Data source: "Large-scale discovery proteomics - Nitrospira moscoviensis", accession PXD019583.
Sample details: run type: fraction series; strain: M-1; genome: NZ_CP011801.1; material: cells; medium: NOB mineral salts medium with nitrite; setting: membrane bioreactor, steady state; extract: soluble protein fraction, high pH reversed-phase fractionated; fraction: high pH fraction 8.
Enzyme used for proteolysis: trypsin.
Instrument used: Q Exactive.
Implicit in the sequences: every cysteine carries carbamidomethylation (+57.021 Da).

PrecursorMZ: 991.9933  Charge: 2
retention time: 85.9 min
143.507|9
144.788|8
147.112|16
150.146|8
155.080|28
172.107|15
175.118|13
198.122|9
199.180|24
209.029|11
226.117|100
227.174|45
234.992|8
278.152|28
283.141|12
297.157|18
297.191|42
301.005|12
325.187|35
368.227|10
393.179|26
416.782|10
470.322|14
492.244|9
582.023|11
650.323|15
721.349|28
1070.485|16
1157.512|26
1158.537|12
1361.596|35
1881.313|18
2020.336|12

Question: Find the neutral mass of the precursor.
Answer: In daltons, 1981.972, from (m/z − 1.00728) × 2.

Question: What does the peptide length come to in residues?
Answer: The peptide is 20 residues long.

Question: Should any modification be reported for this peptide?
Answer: No modifications to list.

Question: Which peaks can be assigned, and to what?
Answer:
147.112 → y1
278.152 → y2
393.179 → y3
492.244 → y4
650.323 → y6
721.349 → y7
1070.485 → y10
1157.512 → y11
1361.596 → y13
227.174 → b2
199.180 → a2
226.117 → internal APG
325.187 → internal PGAV

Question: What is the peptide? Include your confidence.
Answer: LLAPGAVGFSSFDAGTVDMK
Confidence: 99%
Next best: none

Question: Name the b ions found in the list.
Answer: b2.

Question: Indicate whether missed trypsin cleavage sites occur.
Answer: None.

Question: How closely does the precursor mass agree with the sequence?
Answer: Theoretical m/z 991.9982; mass error -5.0 ppm.

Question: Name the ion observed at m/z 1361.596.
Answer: At m/z 1361.596 the ion is y13, which denotes the last 13 residues (GFSSFDAGTVDMK), charge 1+.